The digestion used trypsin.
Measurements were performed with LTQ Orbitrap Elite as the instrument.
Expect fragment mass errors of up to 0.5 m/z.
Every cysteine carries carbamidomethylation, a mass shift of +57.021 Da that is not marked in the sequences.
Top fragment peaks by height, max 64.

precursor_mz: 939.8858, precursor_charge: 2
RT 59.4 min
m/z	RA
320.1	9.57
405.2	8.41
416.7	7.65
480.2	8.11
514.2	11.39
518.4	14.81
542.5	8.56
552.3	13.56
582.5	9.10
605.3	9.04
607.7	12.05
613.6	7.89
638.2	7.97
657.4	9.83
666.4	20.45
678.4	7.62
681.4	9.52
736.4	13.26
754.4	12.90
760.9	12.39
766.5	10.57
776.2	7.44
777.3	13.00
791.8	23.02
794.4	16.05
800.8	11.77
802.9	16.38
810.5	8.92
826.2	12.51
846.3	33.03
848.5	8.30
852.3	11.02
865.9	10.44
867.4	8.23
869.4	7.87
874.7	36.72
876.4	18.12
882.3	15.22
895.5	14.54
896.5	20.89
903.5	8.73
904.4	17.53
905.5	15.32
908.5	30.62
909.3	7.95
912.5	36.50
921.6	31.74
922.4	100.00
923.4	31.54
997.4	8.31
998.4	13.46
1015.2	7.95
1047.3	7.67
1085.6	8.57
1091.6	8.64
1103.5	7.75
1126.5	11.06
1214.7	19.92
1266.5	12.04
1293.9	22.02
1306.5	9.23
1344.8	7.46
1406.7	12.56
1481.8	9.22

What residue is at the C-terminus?
Leucine or isoleucine, L/I.

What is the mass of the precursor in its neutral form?
M = (m/z − 1.00728) × 2 = 1877.757 Da.

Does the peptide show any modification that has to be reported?
Nope.

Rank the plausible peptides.
RDAHWSEDSETECSGL (prob. 99%)

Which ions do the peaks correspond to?
480.2 b4, 638.2 a5, 666.4 b5 or y6, 736.4 b6-NH3, 777.3 y7-H2O, 846.3 b14²⁺, 874.7 b15²⁺, 882.3 y8 or b7, 997.4 y9 or b8, 1126.5 y10

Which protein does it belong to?
ADP-ribose pyrophosphatase, mitochondrial (NUDT9, A0A8C0PYS4), residues 335 to 350.